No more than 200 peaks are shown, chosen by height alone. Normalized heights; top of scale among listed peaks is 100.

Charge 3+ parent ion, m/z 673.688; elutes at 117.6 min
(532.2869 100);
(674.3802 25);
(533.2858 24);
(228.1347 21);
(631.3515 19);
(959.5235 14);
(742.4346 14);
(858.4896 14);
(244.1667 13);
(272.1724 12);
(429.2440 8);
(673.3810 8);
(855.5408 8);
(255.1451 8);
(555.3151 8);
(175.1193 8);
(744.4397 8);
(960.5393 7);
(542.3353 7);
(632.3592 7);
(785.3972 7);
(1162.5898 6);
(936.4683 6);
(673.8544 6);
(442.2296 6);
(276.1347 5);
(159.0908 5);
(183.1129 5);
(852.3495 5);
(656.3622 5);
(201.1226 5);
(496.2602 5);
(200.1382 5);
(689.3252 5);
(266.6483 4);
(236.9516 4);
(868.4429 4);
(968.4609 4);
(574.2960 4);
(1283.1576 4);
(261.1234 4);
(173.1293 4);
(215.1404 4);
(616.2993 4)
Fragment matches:
y1 175.1193
a2 200.1382
internal LT 215.1404
b2 228.1347
y2-NH3 255.1451
internal PY 261.1234
y4++ 266.6483
y2 272.1724
internal FQ 276.1347
b4 442.2296
y4 532.2869
y4 13C 533.2858
b5 555.3151
y5 631.3515
y5 13C 632.3592
b6 656.3622
y6 744.4397
b7 785.3972
y7 858.4896
y8 959.5235
Candidates:
1. LNVDLTEFQTNLVPYPR (confidence 99%)
Mods: none | Formula: C92H143N23O28 | Matched intensity: 62% | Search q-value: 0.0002 | Measured neutral mass: 2018.042 Da | Order not shown by the fragments: L1-N2, V3-D4, F8-Q9, P14-Y15

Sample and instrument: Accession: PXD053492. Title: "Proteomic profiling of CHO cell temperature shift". The sample was sourced from Cricetulus griseus. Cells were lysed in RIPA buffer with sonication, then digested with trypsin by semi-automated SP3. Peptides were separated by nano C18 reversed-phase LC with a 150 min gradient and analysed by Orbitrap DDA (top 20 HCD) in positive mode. Sample conditions: strain: CHO-K1 (monoclonal antibody producing); material: cells; medium: SFM-II; treatment: 37 °C (no shift). Peptides were generated by digestion with trypsin. MS/MS on Orbitrap Eclipse, fragmentation by HCD.